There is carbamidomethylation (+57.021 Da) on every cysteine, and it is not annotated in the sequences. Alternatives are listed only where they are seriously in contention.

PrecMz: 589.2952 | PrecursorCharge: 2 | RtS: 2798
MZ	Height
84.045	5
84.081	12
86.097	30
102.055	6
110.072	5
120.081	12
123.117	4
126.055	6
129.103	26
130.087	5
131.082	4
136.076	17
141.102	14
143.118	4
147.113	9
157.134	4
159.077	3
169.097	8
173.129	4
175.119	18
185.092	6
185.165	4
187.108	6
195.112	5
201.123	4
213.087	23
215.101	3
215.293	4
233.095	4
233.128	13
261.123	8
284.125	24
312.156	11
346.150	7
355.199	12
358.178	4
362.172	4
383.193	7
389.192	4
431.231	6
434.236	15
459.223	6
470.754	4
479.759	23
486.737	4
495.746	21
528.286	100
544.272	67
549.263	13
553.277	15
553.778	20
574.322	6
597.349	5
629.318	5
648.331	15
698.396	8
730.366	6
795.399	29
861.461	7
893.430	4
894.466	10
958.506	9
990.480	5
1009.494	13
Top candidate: APDVFVDGTTR [0.99]
Calculated mass: 1176.5775 Da
Mass error: -1.4 ppm
Intensity explained: 30%
Backbone bonds with an ion: 8 of 10
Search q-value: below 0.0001
Protein match: RHD3b, RHD3/Sey1 family GTPase involved in the ER-to-Golgi traffic (RHD3b, D7FSH8)
Neutral mass: 1176.576 Da
Order not shown by the fragments: G8-T10
Interpreted peaks:
y1: 175.12
y4: 434.24
y5: 549.26
y6: 648.33
y7: 795.40
y8: 894.47
y9: 1009.49
y10++: 553.78
b2: 169.10
b3: 284.13
b4: 383.19
a2: 141.10
a4: 355.20
internal PDV: 312.16
internal DVF: 362.17
internal PDVF: 459.22
immonium F: 120.08

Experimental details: The sample derives from Ectocarpus siliculosus. Sample conditions: strain: Ec32; material: histones from isolated nuclei; extract: acid-extracted histones, SDS-PAGE gel band, protease digest. Protease used: trypsin. Spectra from Q Exactive HF-X, fragmentation method HCD.